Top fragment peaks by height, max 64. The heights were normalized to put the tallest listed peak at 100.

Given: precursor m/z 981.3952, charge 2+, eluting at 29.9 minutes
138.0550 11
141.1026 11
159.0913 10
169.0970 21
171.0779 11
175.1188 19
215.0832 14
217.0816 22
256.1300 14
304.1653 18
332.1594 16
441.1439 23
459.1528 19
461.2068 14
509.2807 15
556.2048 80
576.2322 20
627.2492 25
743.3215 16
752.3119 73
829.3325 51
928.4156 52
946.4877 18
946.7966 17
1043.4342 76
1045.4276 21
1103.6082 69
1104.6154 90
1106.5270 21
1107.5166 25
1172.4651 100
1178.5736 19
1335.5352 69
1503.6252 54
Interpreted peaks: 141.1026: internal-PA-CO, 169.0970: internal-PA, 175.1188: y1+, 215.0832: a2+, 217.0816: internal-TD, 304.1653: y2+, 332.1594: internal-PAY, 441.1439: b4-H2O+, 459.1528: b4+, 556.2048: b5+, 576.2322: internal-PAYED, 627.2492: b6+, 743.3215: y12-H2O++, 752.3119: y12++, 829.3325: y6+, 928.4156: y7+, 1043.4342: y8+, 1172.4651: y9+, 1335.5352: y10+, 1503.6252: y12+
Sequences that fit: {"C(+39.99)VTDPAYEDVNNC(+57.02)HER": "70%", "another sequence or form": "30%"}

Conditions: Species: Homo sapiens. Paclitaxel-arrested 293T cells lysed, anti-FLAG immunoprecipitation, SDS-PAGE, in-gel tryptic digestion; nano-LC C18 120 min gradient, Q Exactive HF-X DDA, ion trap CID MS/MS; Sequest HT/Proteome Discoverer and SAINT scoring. The protein sample was treated with trypsin for digestion. Peptides were fragmented with HCD.